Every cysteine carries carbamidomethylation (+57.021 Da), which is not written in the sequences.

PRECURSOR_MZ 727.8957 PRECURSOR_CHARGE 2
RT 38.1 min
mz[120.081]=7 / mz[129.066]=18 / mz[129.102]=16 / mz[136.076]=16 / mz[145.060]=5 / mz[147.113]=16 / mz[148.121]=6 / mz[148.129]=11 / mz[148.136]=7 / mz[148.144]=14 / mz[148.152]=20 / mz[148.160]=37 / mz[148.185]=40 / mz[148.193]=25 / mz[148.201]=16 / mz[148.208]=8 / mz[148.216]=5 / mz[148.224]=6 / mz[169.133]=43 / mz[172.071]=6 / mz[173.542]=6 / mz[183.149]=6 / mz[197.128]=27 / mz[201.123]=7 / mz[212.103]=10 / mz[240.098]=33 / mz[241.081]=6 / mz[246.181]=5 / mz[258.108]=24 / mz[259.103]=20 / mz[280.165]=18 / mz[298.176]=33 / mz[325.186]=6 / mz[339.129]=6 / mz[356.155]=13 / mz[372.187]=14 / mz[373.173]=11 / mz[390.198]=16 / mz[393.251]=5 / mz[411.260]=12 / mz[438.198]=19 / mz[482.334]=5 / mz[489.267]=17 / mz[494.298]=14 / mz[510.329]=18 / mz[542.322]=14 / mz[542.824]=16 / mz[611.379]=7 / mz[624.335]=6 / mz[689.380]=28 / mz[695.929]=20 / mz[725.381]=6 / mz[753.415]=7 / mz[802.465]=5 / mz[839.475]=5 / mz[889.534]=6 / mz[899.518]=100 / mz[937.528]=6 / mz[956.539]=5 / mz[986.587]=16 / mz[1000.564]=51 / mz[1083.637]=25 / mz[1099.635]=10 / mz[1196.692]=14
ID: GSNPVTPLSLVQDK
Estimated confidence: 99%
PTMs: none; Elemental formula: C63H107N17O22; Explained intensity: 43%; Cleavages seen: 10 of 13; Neutral mass: 1453.777 Da; Order not shown by the fragments: G1-S2, S9-L10, Q12-D13
Fragment matches: y1-H2O+ (129.102), b2+ (145.060), y1+ (147.113), b3+ (259.103), int. PVT-H2O (280.165), int. PVT (298.176), b4-NH3+ (339.129), b4+ (356.155), y3-H2O+ (372.187), y3-NH3+ (373.173), y3+ (390.198), int. VTPL (411.260), b5-NH3+ (438.198), y4+ (489.267), int. PLSLV (510.329), y6+ (689.380), y7+ (802.465), y8+ (899.518), y9+ (1000.564), y10+ (1099.635), y11+ (1196.692)

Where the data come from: The proteins were cleaved with trypsin. Data were collected on Orbitrap Fusion.